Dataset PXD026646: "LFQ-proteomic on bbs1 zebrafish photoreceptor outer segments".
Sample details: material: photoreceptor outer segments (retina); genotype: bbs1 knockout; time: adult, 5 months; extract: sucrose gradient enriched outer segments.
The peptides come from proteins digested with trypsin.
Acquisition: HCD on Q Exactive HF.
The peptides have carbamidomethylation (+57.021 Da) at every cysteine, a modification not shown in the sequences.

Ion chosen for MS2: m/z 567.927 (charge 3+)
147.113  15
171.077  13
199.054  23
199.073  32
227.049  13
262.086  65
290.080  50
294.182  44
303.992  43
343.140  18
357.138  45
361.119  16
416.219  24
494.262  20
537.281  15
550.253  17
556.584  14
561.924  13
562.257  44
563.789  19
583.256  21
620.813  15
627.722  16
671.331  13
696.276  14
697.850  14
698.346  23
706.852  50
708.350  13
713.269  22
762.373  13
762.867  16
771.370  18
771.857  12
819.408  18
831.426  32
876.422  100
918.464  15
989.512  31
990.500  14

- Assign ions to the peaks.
  147.11 y1; 294.18 y2; 494.26 y4; 819.41 y7; 876.42 y8; 989.51 y9; 563.79 y10++; 620.81 y11++; 671.33 y12++; 706.85 y13++; 771.37 y14++; 290.08 b2; 361.12 b3; 713.27 b6; 357.14 b6++; 697.85 y13-H2O++; 698.35 y13-NH3++; 762.37 y14-H2O++; 762.87 y14-NH3++; 262.09 a2; 561.92 prec-H2O+++; 562.26 prec-NH3+++

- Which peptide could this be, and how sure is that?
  {"CEATNHLGTSHAEFK": 0.99}

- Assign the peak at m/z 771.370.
  The annotation at m/z 771.370 is y14++, which stands for the last 14 residues (EATNHLGTSHAEFK), charge 2+.